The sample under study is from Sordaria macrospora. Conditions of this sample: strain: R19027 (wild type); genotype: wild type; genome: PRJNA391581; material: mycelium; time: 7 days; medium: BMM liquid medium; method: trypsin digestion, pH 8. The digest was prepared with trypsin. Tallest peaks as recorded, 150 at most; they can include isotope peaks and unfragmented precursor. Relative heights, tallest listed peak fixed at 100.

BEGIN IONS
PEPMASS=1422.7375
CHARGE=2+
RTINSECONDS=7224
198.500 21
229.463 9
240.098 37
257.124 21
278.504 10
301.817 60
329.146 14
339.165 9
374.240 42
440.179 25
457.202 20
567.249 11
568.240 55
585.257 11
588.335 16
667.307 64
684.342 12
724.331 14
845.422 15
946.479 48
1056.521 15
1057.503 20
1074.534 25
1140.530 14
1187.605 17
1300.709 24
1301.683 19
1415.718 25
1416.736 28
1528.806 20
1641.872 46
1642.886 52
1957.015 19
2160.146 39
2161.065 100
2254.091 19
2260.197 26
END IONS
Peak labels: 374.240: y3 +NLK, 588.335: y5 +DV, 845.422: y7 +EQ, 946.479: y8 +T, 1074.534: y9 +Q, 1187.605: y10 +L, 1300.709: y11 +L, 1415.718: y12 +D, 1528.806: y13 +L, 1641.872: y14 +L, 1957.015: y17 +TDV, 2260.197: y20 +VGF, 329.146: b3 +QAE, 457.202: b4 +Q, 585.257: b5 +Q, 684.342: b6 +V, 1056.521: y9-H2O, 1057.503: y9-NH3, 440.179: b4-NH3, 567.249: b5-H2O, 568.240: b5-NH3, 667.307: b6-NH3, 724.331: b7-NH3, 257.124: int QQ, 1642.886: y14 M+1
Putative IDs: {"QAEQQVGFTDVLLDLLQTEQDVNLK": "99%"}
Mods: none
Theoretical neutral mass: 2843.4553 Da
Explained intensity: 64%
Backbone bonds with an ion: 15 of 24
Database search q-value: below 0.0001
Protein match: Importin N-terminal domain-containing protein (SMACR_05388, A0A8S8ZIZ8)
Residues: 30-54
Organism: Sordaria macrospora
Precursor neutral mass: 2843.460 Da